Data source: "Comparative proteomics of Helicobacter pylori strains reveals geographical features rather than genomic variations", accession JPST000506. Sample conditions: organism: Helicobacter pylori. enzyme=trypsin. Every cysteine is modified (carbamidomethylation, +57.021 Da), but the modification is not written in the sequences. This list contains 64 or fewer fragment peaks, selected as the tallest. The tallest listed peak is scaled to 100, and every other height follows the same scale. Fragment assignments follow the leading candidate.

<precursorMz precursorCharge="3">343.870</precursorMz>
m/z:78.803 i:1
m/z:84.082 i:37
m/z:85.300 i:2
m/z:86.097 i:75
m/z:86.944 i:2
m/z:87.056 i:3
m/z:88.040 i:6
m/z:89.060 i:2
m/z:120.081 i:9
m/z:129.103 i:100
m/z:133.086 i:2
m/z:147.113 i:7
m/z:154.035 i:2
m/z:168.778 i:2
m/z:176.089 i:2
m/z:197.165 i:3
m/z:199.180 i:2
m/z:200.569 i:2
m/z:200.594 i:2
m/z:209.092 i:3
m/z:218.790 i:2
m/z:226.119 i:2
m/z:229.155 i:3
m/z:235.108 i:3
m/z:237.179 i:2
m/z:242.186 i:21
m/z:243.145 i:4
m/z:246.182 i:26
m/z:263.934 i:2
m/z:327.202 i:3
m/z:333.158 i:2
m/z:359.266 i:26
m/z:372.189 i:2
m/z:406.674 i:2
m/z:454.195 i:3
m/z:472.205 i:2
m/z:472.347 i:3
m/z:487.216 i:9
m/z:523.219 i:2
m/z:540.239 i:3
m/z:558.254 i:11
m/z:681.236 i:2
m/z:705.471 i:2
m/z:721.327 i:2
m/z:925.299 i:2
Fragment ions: 86.10 immonium L/I, 84.08 immonium K-NH3, 246.18 y2, 359.27 y3, 242.19 internal LK, 558.25 b5, 487.22 b4, 88.04 immonium D, 243.15 b2, 229.16 y2-NH3, 472.35 y4, 235.11 b4-H2O(2+), 540.24 b5-H2O, 87.06 a1, 226.12 b2-NH3, 372.19 b3
Sequence: NKEDAILKV 0.98
Formula: C45H80N12O15
Theoretical neutral mass: 1028.5866 Da
Intensity explained: 59%
Backbone bonds with an ion: 6 of 8
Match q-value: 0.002
Species: Helicobacter pylori
Order taken from the database: N1-K2, K8-V9